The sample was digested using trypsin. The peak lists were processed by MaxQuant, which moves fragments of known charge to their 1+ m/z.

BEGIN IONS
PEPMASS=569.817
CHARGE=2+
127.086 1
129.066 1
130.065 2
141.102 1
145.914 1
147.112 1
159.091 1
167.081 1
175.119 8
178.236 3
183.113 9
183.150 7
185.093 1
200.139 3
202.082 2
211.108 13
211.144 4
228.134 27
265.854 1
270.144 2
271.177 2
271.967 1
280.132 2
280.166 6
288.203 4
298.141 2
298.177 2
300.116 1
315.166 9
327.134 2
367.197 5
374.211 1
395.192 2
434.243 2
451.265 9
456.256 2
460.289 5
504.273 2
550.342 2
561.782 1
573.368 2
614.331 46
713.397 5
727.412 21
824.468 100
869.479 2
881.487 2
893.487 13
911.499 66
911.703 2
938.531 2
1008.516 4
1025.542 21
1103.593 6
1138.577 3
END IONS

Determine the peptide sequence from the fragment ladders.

A neutral mass of 1137.619 Da follows from the precursor at m/z 569.817 with charge 2+.

y series, C-terminal residue first, counted from water plus a proton (19.018):
y1 175.119: +156.101 = R
y2 288.203: +113.084 = L/I
y3 451.265: +163.062 = Y
y4 614.331: +163.066 = Y
y5 727.412: +113.081 = L/I
y6 824.468: +97.056 = P
y7 911.499: +87.031 = S
y8 1025.542: +114.043 = N
Subtracting the last y ion from MH+: 113.08 = L/I

b series, read from the N-terminus, starting from a proton (1.007):
b2 228.134: +227.127 = a gap (could be A + R, or L/I + N, or Q + V, in either order)
b3 315.166: +87.032 = S

The match is the peptide LNSPIYYLR. Its calculated mass is 1137.618 Da. The masses do not tell L from I, so that choice is not read from the ladders.

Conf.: 0.99
Labelled peaks: internal SP-18 = 167.081 | y1 = 175.119 | internal PI-28 = 183.150 | internal SP = 185.093 | a2 = 200.139 | internal NS = 202.082 | b2-17 = 211.108 | internal PI = 211.144 | b2 = 228.134 | y2-17 = 271.177 | internal SPI-18 = 280.166 | y2 = 288.203 | b3-17 = 298.141 | internal SPI = 298.177 | b3 = 315.166 | internal YY = 327.134 | b4-17 = 395.192 | y3-17 = 434.243 | y3 = 451.265 | y7(2+) = 456.256 | y8-18(2+) = 504.273 | y4 = 614.331 | y5 = 727.412 | y6 = 824.468 | y7-18 = 893.487 | y7 = 911.499 | y8-17 = 1008.516 | y8 = 1025.542